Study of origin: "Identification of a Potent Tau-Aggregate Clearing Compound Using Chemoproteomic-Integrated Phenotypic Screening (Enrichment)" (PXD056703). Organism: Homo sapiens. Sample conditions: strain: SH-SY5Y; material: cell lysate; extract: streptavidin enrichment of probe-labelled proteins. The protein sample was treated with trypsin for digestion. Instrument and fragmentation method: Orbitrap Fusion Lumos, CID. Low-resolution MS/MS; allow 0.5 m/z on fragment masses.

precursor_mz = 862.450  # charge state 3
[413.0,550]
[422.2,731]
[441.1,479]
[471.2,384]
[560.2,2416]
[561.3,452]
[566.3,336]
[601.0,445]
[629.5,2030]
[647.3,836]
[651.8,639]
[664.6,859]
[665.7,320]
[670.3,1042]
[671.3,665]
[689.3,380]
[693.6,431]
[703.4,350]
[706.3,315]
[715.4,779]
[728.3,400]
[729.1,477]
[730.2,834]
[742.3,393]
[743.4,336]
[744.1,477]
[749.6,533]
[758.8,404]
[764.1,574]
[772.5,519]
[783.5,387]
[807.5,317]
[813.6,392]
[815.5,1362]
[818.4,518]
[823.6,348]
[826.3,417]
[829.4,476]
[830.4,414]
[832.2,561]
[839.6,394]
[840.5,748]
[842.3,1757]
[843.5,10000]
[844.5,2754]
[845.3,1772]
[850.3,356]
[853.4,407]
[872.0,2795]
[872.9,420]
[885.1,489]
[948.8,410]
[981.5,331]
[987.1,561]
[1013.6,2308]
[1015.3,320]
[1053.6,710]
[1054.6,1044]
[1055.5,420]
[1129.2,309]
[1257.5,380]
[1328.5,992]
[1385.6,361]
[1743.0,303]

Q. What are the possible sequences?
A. ILEQEEEEEQAGK[TMT6plex]PGEPSK[TMT6plex]
ID confidence: 0.99
Lower-ranked matches: n/a

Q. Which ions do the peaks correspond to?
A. y6++ 422.2; y3 560.2; y3 M+1 561.3; y7++ 601.0; b10++ or y8++ 629.5; b11++ or y9++ 664.6; y4 689.3; y5-H2O 728.3; b6 742.3; y6-NH3 826.3; y6 843.5; y6 M+1 844.5; b7-H2O 853.4; b13++ 872.0; y14++ 987.1; b16++ 1013.6; b9 1129.2; b10 1257.5; b11 1328.5; b12 1385.6

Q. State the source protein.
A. Serrate RNA effector molecule homolog (SRRT, Q9BXP5), residues 267 to 285.

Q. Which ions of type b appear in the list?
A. b6, b9, b10, b11, b12, b13 and b16.

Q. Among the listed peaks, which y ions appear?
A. y3, y4, y6, y7 and y14.

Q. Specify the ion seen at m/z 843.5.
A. The ion at m/z 843.5 is y6, corresponding to the last 6 residues (PGEPSK), charge 1+.